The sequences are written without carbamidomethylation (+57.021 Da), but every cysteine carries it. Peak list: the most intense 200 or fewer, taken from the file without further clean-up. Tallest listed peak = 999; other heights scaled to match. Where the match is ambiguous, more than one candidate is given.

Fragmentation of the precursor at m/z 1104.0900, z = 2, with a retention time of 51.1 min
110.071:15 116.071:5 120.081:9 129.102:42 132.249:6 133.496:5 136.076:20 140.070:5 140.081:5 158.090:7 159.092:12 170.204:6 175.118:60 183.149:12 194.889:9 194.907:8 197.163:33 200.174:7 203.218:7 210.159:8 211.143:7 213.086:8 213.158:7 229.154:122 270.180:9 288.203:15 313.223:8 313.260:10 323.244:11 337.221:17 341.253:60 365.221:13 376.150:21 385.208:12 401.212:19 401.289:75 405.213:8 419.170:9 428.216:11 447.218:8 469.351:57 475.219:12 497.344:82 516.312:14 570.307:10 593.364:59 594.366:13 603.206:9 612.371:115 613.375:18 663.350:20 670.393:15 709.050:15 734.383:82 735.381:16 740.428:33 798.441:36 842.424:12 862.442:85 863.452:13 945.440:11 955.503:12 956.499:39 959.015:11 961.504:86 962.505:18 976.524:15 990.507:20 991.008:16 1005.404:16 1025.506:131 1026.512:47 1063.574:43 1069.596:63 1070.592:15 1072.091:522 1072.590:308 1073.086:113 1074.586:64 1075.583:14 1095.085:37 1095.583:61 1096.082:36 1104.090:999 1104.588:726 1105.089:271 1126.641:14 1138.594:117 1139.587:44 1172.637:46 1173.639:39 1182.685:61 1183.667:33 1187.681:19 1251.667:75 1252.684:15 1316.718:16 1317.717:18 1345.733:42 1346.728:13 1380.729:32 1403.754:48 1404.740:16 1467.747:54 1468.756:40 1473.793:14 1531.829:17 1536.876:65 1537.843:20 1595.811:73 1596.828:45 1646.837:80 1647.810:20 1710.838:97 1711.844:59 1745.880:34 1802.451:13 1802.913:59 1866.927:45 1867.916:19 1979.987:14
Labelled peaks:
parent^2: 1104.090
parent^2 M+1: 1104.588
parent-64^2: 1072.091
parent-64^2 M+1: 1072.590
parent^2 M+2: 1105.089
y8: 1025.506
y9: 1138.594
b6: 612.371
parent-64^2 M+2: 1073.086
y14: 1710.838
y8-64: 961.504
y7: 862.442
y6: 734.383
b5: 497.344
y14-64: 1646.837
y10: 1251.667
y3: 401.289
y13: 1595.811
y9-64: 1074.586
b10: 1069.596
parent-17^2: 1095.583
b11: 1182.685
y1: 175.118
b3: 341.253
y14 M+1: 1711.844
a5: 469.351
y12: 1467.747
y12-64: 1403.754
y8 M+1: 1026.512
y16: 1866.927
y9 M+1: 1139.587
b12: 1345.733
y12 M+1: 1468.756
b9: 956.499
parent-18^2: 1095.085
y7-64: 798.441
parent-17^2 M+1: 1096.082
b7: 740.428
y11: 1380.729
int(M[Oxidation]DI): 376.150
y17^2: 990.507
imm. Y: 136.076
y5: 663.350
y10-64: 1187.681
y16 M+1: 1867.916
y11-64 M+1: 1317.717
b6 M+1: 613.375
y8-64 M+1: 962.505
y6 M+1: 735.381
y11-64: 1316.718
y17^2 M+1: 991.008
y2: 288.203
b10 M+1: 1070.592
y17: 1979.987
b13: 1473.793
y4: 516.312
y9-64 M+1: 1075.583
y7 M+1: 863.452
b12 M+1: 1346.728
int(LGVD): 385.208
b3-18: 323.244
a3: 313.260
int(VLG): 270.180
int(LYQ): 405.213
b2-18: 210.159
b2-17: 211.143
int(VL): 213.158
y1-17: 158.090
a2: 200.174
Call: KVLGVDQSEILYQAM[Oxidation]DIIR (very high, 99%)
Modified residues: oxidation on M15
Chemical formula: C97H163N25O31S
Theoretical neutral mass: 2206.1668 Da
Bonds covered: 16 of 18
From protein: Protein arginine N-methyltransferase 3 (PRMT3, O60678)
Protein positions: 280-298

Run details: Biological source: Homo sapiens. Protease for the digest: trypsin. Spectra were acquired by HCD fragmentation.